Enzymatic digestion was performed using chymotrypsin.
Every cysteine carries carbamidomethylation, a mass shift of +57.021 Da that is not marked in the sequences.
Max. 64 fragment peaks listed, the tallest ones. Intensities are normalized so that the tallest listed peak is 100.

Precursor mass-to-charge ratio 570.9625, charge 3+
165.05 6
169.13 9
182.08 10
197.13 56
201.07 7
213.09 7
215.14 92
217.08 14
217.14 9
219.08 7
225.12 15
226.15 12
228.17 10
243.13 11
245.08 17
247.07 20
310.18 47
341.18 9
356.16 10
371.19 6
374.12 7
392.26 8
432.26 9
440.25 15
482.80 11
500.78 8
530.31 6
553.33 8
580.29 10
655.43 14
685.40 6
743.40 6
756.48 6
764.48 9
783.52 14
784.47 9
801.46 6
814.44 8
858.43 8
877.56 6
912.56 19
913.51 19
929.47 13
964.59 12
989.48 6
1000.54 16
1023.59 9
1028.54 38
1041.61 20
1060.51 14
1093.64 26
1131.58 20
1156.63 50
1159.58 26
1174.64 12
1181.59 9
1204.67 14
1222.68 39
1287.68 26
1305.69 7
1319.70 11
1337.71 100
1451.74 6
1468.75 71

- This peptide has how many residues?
  Number of residues: 14.

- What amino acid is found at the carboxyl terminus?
  Y, that is, tyrosine.

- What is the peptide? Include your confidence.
  ELMDEESIRKAVKY - near certain, 99%

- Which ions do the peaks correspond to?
  y11 = 1337.71, a2 = 215.14, y12 = 1468.75, y2 = 310.18, y10 = 1222.68, y9 = 1093.64, int(MD) = 247.07, int(DE) = 245.08, b2-H2O = 225.12, y10-H2O = 1204.67, int(ES) = 217.08, y8 = 964.59, y11-H2O = 1319.70, y8(2+) = 482.80, b2 = 243.13, b3-H2O = 356.16, y1 = 182.08, int(VK) = 228.17, y6 = 764.48, int(DEE) = 374.12, int(MD-CO) = 219.08, y7 = 877.56

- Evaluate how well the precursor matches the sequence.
  The mass error is -0.1 ppm, as the calculated m/z is 570.9626.

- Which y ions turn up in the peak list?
  y1, y2, y6, y7, y8, y9, y10, y11 and y12.